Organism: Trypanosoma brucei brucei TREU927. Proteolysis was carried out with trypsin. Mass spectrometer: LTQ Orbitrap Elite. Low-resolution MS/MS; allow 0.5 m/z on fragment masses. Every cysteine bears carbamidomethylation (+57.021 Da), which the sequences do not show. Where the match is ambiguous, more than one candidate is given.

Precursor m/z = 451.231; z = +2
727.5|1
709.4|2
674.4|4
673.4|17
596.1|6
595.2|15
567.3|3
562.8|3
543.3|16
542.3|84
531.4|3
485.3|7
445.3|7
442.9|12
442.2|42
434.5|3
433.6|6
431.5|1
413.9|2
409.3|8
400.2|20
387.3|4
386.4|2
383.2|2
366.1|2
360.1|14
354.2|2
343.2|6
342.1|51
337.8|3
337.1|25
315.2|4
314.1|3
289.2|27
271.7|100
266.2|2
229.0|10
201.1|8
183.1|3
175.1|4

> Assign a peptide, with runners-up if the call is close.
EVMPGVNR
Certainty: very strong

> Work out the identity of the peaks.
175.1 → y1
201.1 → a2
229.0 → b2
271.7 → y5(2+)
289.2 → y2
337.1 → y6(2+)
342.1 → b3-H2O
360.1 → b3
442.2 → parent-H2O(2+)
445.3 → y4
542.3 → y5
543.3 → y5 isotope
595.2 → b6-H2O
596.1 → b6-H2O isotope
673.4 → y6
674.4 → y6 isotope
709.4 → b7-H2O

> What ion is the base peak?
What appears at m/z 271.7 is y5(2+), namely the last 5 residues (PGVNR), charge 2+.